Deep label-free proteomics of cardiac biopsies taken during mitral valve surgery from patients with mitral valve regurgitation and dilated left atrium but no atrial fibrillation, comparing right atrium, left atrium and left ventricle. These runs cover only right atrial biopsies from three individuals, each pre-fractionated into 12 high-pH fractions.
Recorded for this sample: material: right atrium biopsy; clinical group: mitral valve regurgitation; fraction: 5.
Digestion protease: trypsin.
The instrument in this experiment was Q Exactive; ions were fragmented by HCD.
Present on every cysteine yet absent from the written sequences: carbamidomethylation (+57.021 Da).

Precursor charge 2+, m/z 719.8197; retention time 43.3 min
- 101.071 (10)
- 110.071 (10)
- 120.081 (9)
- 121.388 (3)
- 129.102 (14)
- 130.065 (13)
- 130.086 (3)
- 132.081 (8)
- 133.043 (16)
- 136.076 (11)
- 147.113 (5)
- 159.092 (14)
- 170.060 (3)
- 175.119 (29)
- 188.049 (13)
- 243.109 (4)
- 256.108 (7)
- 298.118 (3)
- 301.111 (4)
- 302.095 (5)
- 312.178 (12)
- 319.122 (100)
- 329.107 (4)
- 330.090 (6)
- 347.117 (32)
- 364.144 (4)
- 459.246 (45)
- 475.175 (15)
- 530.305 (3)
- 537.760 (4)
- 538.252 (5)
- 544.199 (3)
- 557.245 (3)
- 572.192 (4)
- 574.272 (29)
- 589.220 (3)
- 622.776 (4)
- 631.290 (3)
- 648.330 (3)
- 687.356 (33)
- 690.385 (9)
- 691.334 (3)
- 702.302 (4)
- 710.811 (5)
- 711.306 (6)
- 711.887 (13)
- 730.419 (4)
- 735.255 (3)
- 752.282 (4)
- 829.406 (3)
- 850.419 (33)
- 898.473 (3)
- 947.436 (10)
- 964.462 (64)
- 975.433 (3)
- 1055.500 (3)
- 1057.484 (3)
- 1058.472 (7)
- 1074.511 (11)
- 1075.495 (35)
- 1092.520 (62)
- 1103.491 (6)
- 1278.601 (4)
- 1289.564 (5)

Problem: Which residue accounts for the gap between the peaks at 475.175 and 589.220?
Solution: Peak-to-peak difference 114.045; matches asparagine (N), residue mass 114.043.

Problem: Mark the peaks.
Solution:
- 175.119: y1
- 312.178: y2
- 459.246: y3
- 574.272: y4
- 687.356: y5
- 850.419: y6
- 964.462: y7
- 1092.520: y8
- 1278.601: y9
- 347.117: b2
- 475.175: b3
- 589.220: b4
- 752.282: b5
- 557.245: y4-NH3
- 947.436: y7-NH3
- 1074.511: y8-H2O
- 1075.495: y8-NH3
- 537.760: y8-H2O(2+)
- 538.252: y8-NH3(2+)
- 631.290: y9-NH3(2+)
- 329.107: b2-H2O
- 572.192: b4-NH3
- 735.255: b5-NH3
- 133.043: a1
- 319.122: a2
- 710.811: prec-H2O(2+)
- 711.306: prec-NH3(2+)
- 243.109: internal-QN
- 101.071: immonium Q
- 110.071: immonium H
- 120.081: immonium F
- 136.076: immonium Y
- 159.092: immonium W

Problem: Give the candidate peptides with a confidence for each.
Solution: CWQNYLDFHR, 0.99

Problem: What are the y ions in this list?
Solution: y1, y2, y3, y4, y5, y6, y7, y8 and y9.

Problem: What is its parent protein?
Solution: Cytochrome c oxidase subunit 6B1 (COX6B1, P14854), residues 30 to 39.